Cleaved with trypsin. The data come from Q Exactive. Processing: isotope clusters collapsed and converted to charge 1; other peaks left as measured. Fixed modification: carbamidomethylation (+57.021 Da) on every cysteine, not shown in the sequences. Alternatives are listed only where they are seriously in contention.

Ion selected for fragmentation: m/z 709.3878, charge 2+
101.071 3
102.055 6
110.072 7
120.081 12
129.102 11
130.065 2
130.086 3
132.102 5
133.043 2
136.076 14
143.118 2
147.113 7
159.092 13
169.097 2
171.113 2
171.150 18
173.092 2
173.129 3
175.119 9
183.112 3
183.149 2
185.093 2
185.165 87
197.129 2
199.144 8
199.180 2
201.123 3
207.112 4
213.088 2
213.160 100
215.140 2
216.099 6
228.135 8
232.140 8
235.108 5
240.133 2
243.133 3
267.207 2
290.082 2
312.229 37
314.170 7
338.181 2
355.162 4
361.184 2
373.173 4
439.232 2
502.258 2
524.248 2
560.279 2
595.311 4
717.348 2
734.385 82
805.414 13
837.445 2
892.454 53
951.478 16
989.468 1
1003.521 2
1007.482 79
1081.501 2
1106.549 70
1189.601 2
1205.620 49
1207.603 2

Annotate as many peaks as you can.
213.16 [b2], 185.17 [a2], 734.39 [y6], 1007.48 [y9], 1106.55 [y10], 892.45 [y8], 1205.62 [y11], 312.23 [b3], 171.15 [internal VV-CO], 136.08 [Y immonium], 805.41 [y7], 175.12 [y1], 199.14 [internal VV], 232.14 [y2], 314.17 [internal VVD], 102.06 [E immonium], 373.17 [internal VDSA], 524.25 [y4], 361.18 [y3], 169.10 [internal AP], 989.47 [y9-H2O]

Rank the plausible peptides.
VIVVDSAPLYEGR (almost certain, 99%)